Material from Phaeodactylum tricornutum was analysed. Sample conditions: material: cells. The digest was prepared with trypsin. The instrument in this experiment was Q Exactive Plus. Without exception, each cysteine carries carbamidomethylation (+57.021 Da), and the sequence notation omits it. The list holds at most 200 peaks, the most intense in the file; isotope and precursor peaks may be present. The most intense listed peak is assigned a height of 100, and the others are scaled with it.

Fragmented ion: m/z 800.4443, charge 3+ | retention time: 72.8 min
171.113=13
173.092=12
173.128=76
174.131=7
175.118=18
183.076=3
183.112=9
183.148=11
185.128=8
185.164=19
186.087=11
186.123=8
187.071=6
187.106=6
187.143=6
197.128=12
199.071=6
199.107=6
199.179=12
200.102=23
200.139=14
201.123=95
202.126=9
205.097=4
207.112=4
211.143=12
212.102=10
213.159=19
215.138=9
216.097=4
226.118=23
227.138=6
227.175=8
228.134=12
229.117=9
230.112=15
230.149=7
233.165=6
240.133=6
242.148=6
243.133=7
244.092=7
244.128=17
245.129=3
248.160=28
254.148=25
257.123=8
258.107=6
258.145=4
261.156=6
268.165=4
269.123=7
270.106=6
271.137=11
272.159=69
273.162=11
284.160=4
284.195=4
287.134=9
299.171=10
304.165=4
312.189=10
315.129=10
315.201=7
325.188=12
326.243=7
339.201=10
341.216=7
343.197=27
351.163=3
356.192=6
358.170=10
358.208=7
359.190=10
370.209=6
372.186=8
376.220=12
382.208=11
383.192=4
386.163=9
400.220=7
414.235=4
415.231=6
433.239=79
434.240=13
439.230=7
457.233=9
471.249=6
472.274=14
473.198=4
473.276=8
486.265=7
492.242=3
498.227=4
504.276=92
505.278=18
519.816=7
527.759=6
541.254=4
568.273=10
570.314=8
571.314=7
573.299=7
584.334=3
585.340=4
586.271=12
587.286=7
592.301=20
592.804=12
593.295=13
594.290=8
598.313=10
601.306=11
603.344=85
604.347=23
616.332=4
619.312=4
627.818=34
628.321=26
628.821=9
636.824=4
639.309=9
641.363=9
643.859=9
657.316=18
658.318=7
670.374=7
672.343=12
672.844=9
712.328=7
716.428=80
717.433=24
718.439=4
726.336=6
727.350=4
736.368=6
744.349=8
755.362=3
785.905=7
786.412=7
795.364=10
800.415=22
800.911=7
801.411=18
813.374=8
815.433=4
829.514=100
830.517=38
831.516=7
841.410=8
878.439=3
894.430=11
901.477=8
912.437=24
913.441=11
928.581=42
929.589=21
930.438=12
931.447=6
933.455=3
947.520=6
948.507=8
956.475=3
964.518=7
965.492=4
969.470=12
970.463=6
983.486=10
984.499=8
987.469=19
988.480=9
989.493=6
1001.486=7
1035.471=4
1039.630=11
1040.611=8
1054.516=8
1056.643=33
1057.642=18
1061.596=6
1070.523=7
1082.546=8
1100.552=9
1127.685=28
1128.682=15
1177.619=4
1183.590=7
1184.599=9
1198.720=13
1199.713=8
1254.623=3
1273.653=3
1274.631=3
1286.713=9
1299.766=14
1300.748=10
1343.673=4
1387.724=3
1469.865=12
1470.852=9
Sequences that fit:
1. SLAAGGEASSVGLTAAQVLLVAGQTK, almost certain
Mods: none
Chemical formula: C103H179N29O36
Calculated mass: 2398.3068 Da
Share of listed intensity explained: 69%
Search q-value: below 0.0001
Source protein: Coatomer subunit epsilon (COPIepsilon, B7FUJ7)
Organism: Phaeodactylum tricornutum
Order not fixed by the main ion series: S1-L2, E7-A8, S10-V11, T25-K26
Fragment ions: internal GL 171.113; internal TA 173.092; a2 173.128; a2 M+1 174.131; b2-H2O 183.112; internal LA 185.128; internal VL-CO 185.164; internal GQ 186.087; internal GE 187.071; internal SV 187.106; internal LT-CO 187.143; internal LT-H2O 197.128; internal LL-CO 199.179; internal AQ 200.102; internal QV-CO 200.139; b2 201.123; b2 M+1 202.126; internal QT-H2O 212.102; internal VL 213.159; internal LT 215.138; internal LL 227.175; internal QV 228.134; internal QT 230.112; y2-H2O 230.149; internal GGE 244.092; y5-NH3^2 244.128; y2 248.160; b3-H2O 254.148; internal AGQ 257.123; internal GEA 258.107; internal GQT-H2O 269.123; internal AAQ 271.137; b3 272.159; b3 M+1 273.162; internal LVA 284.195; internal GQT 287.134; internal AQV 299.171; internal AGGE 315.129; a4 315.201; b4-H2O 325.188; internal VLL 326.243; internal QVL 341.216; b4 343.197; internal VAGQ 356.192; internal AGQT 358.170; y3-H2O 358.208; y3-NH3 359.190; internal AAQV 370.209; internal TAAQ 372.186; y3 376.220; b5-H2O 382.208; b5 400.220; y4-H2O 415.231; y4 433.239; y4 M+1 434.240; b6-H2O 439.230; b6 457.233; y5-H2O 486.265; y5 504.276; y5 M+1 505.278; y10-H2O^2 519.816; b7-H2O 568.273; y6-H2O 585.340; y6 603.344; y6 M+1 604.347; b8-H2O 639.309; b8 657.316; b8 M+1 658.318; y7 716.428; y7 M+1 717.433; y7 M+2 718.439; b9-H2O 726.336; b9 744.349; b10-H2O 813.374; y8 829.514; y8 M+1 830.517; y8 M+2 831.516; b11-H2O 912.437; b11-H2O M+1 913.441; y9 928.581; y9 M+1 929.589; b11 930.438; b11 M+1 931.447; b12-H2O 969.470; b12 987.469; b12 M+1 988.480; y10 1056.643; y10 M+1 1057.642; b13-H2O 1082.546; b13 1100.552; y11 1127.685; y11 M+1 1128.682; b14-H2O 1183.590; b14-H2O M+1 1184.599; y12 1198.720; y12 M+1 1199.713; b15-H2O 1254.623; y13 1299.766; b16 1343.673; y15 1469.865